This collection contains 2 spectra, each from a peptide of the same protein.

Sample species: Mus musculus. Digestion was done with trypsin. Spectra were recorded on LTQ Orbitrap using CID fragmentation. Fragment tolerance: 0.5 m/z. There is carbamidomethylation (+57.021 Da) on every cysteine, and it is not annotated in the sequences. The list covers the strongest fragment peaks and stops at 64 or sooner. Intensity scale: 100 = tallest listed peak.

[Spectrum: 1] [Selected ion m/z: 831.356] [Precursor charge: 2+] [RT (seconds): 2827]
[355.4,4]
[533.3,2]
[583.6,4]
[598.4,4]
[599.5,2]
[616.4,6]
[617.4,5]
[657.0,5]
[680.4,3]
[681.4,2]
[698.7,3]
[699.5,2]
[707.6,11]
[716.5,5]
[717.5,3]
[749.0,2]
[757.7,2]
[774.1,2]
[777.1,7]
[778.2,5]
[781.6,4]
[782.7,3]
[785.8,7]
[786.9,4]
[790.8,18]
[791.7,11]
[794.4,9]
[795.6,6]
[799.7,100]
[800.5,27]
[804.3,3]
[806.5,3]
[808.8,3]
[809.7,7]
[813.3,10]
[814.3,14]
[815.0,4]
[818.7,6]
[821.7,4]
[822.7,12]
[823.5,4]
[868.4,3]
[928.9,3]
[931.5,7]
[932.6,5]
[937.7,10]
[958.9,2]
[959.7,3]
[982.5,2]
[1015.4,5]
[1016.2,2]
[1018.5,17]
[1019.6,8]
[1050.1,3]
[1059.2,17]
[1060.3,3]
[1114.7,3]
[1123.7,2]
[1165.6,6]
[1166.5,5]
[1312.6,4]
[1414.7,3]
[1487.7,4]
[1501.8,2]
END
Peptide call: M[+15.9949]TTFFSHNFNEDR (0.99)
Ion assignments:
| m/z | ion |
|---|---|
| 533.3 | y4 |
| 616.4 | a5 |
| 657.0 | y10²⁺ |
| 680.4 | y5 |
| 707.6 | y11²⁺ |
| 794.4 | y6 |
| 822.7 | p-H2O²⁺ |
| 868.4 | b7 |
| 931.5 | y7 |
| 932.6 | y7 13C |
| 982.5 | b8 |
| 1018.5 | y8 |
| 1019.6 | y8 13C |
| 1165.6 | y9 |
| 1166.5 | y9 13C |
| 1312.6 | y10 |
| 1487.7 | b12 |

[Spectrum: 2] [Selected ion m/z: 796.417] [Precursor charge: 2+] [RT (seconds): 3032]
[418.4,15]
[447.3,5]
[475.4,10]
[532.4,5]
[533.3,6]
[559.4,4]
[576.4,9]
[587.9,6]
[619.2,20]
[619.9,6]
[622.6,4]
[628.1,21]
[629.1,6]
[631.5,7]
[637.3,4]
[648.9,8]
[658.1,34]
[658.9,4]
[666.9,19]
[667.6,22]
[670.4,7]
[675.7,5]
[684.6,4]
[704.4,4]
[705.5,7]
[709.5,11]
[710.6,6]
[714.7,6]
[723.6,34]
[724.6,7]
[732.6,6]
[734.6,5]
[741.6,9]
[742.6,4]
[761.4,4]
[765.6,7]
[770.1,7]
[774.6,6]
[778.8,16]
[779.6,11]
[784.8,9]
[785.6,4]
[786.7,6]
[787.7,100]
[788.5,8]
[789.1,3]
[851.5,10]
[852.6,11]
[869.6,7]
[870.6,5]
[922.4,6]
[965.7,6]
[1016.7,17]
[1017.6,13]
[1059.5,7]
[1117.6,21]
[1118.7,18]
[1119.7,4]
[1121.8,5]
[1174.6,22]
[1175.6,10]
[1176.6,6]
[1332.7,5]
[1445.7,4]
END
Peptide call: [-17.0265]-QLIHTFQAHDSAIK (0.99)
Ion assignments:
| m/z | ion |
|---|---|
| 418.4 | y4 |
| 447.3 | a4 |
| 475.4 | b4 |
| 533.3 | y5 |
| 576.4 | b5 |
| 628.1 | y11²⁺ |
| 658.1 | b12-H2O²⁺ |
| 666.9 | b12²⁺ |
| 670.4 | y6 |
| 684.6 | y12²⁺ |
| 705.5 | b6-H2O |
| 723.6 | b13²⁺ or b6 |
| 741.6 | y7 |
| 742.6 | y7 13C |
| 787.7 | p-H2O²⁺ |
| 851.5 | b7 |
| 852.6 | y8-NH3 |
| 869.6 | y8 |
| 922.4 | b8 |
| 1016.7 | y9 |
| 1017.6 | y9 13C |
| 1117.6 | y10 |
| 1118.7 | y10 13C |
| 1174.6 | b10 |
| 1175.6 | b10 13C |
| 1332.7 | b12 |
| 1445.7 | b13 |

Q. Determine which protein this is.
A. DmX-like protein 2 (Dmxl2, Q8BPN8).